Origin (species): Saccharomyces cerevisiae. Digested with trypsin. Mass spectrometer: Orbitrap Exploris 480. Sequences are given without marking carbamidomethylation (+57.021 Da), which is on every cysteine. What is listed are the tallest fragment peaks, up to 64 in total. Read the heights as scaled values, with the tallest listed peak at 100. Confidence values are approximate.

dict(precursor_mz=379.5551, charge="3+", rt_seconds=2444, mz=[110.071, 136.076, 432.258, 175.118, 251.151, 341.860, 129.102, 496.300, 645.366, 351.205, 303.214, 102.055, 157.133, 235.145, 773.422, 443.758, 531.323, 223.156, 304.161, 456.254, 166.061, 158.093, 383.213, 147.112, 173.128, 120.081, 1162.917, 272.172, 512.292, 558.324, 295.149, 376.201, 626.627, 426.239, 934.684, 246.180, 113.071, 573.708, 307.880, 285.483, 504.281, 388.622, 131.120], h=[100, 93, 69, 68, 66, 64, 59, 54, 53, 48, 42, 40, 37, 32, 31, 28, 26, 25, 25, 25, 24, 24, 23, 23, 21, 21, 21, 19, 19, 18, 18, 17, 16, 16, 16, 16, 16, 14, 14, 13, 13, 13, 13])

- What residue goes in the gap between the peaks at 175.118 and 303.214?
  The step is 128.096; lysine (K) has residue mass 128.095 and matches it.

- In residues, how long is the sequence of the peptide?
  It contains 9 residues.

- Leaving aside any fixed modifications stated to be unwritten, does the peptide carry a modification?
  No reportable modification.

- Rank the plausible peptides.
  LHLQNVEKR
Conf.: firm

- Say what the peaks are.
  102.055 immonium E; 110.071 immonium H; 158.093 y1-NH3; 175.118 y1; 223.156 a2; 251.151 b2; 303.214 y2; 341.860 y8^3; 432.258 y3; 443.758 y7^2; 512.292 y8^2; 531.323 y4; 645.366 y5; 773.422 y6